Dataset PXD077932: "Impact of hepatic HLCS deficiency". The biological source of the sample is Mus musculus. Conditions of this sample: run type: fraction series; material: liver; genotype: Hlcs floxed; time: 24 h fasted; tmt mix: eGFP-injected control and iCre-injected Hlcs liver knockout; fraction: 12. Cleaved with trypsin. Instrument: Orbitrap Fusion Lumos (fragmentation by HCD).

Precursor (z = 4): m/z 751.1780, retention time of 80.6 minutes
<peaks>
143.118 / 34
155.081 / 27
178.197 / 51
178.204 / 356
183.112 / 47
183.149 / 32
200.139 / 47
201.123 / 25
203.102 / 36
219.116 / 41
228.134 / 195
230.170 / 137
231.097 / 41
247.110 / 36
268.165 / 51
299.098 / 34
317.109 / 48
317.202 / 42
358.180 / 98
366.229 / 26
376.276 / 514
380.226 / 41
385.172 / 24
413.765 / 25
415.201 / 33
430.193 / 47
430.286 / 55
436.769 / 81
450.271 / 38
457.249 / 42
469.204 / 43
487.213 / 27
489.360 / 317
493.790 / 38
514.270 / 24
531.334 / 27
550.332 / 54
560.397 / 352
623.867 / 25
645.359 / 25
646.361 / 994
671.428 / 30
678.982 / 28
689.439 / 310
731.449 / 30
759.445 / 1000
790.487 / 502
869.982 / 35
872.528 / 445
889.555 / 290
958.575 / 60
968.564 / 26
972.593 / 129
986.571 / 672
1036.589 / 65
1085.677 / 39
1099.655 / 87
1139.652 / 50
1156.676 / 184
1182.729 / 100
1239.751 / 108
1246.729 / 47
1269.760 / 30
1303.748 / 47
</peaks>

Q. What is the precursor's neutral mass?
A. 3000.683 Da; that is (m/z − 1.00728) times 4.

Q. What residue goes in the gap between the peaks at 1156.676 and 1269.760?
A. The two peaks differ by 113.084; this matches leucine or isoleucine (L/I), residue mass 113.084.

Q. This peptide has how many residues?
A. 25 residues in total.

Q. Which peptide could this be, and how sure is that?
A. [TMT6plex]-SITDIINIGIGGSDLGPLM[Oxidation]VTEALK[TMT6plex]
Assignment confidence: 99%

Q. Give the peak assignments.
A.
- 376.276: y1
- 489.360: y2
- 560.397: y3
- 689.439: y4
- 790.487: y5
- 889.555: y6
- 1036.589: y7
- 1246.729: y9
- 623.867: y9^2
- 1303.748: y10
- 317.202: b1
- 430.286: b2
- 531.334: b3
- 646.361: b4
- 759.445: b5
- 872.528: b6
- 986.571: b7
- 1099.655: b8
- 1156.676: b9
- 1269.760: b10
- 671.428: y4-H2O
- 436.769: y6-NH3^2
- 972.593: y7-CH4SO
- 1085.677: y8-CH4SO
- 1182.729: y9-CH4SO
- 1239.751: y10-CH4SO
- 968.564: b7-H2O
- 1139.652: b9-NH3
- 731.449: a5
- 958.575: a7
- 155.081: int. GP
- 183.112: int. VT-H2O
- 200.139: int. IN-CO
- 201.123: int. VT
- 203.102: int. TE-CO
- 219.116: int. M[Oxidation]V-CO
- 228.134: int. IN
- 231.097: int. TE
- 247.110: int. M[Oxidation]V
- 268.165: int. LGP
- 317.109: int. GGSD
- 358.180: int. PLM[Oxidation]
- 415.201: int. GPLM[Oxidation]
- 457.249: int. PLM[Oxidation]V
- 230.170: cleaved tag